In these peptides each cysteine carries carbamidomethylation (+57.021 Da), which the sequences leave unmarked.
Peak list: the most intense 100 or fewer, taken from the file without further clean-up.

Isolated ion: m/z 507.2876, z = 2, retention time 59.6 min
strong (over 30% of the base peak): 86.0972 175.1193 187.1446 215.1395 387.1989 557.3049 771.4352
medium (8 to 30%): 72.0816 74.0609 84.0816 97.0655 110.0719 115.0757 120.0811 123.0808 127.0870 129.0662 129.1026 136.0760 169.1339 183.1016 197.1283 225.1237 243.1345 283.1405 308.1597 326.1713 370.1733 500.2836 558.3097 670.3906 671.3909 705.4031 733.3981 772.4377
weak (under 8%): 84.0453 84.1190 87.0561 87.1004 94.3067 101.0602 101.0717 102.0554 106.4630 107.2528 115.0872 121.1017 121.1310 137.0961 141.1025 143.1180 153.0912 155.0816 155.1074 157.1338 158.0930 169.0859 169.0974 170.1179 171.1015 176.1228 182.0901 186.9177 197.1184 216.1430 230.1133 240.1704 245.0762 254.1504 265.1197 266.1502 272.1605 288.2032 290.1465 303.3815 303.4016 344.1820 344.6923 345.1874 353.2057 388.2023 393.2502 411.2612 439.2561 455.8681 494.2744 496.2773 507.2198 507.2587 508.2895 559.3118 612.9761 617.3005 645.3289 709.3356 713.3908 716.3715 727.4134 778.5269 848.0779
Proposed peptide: EITIGIPDR
Chance of being right: 75%
Not ruled out: ELTIGIPDR, 20%
The sequence fits with Ile and with Leu.
Precursor neutral mass: 1012.561 Da
Annotated peaks (top candidate): imm(T) (74.0609), imm(E-H2O) (84.0453), imm(L/I) (86.0972), imm(L/I) 13C (87.1004), a1 (102.0554), y1-NH3 (158.0930), y1 (175.1193), y1 13C (176.1228), a2 (215.1395), a2 13C (216.1430), b2-H2O (225.1237), b2 (243.1345), int. TIG-H2O (254.1504), int. TIG (272.1605), y2 (290.1465), b3-H2O (326.1713), b3 (344.1820), y3-NH3 (370.1733), y3 (387.1989), y3 13C (388.2023), b4-H2O (439.2561), b5-H2O (496.2773), y4 (500.2836), y5 (557.3049), y5 13C (558.3097), y5 13C2 (559.3118), y6 (670.3906), y6 13C (671.3909), y7 (771.4352), y7 13C (772.4377)

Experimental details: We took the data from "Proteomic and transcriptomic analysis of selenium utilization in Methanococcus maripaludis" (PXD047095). The sample under study is from Methanococcus maripaludis. Experimental condition: strain: JJ (DSM 2067); genome: CP026606; material: cells; medium: McSe medium. Enzyme: trypsin. Acquisition: HCD on Q Exactive.